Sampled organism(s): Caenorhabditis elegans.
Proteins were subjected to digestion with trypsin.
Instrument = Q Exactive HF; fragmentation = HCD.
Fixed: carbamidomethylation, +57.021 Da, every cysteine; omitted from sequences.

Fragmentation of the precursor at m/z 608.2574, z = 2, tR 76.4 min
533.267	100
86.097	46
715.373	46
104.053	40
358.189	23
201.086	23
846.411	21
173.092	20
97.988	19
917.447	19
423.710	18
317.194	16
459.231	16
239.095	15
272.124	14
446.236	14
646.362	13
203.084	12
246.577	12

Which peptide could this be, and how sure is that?
* EAAMS[+79.9663]ISEAAR: 0.99

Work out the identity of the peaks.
{"Imm-L/I": 86.10, "Imm-M": 104.05, "a2": 173.09, "b2": 201.09, "int(AM)": 203.08, "b3": 272.12, "y3": 317.19, "y7-H3PO4²⁺": 358.19, "y8-H3PO4²⁺": 423.71, "y4": 446.24, "y9-H3PO4²⁺": 459.23, "y5": 533.27, "y7-H3PO4": 715.37, "y8-H3PO4": 846.41, "y9-H3PO4": 917.45}

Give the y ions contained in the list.
y3, y4 and y5.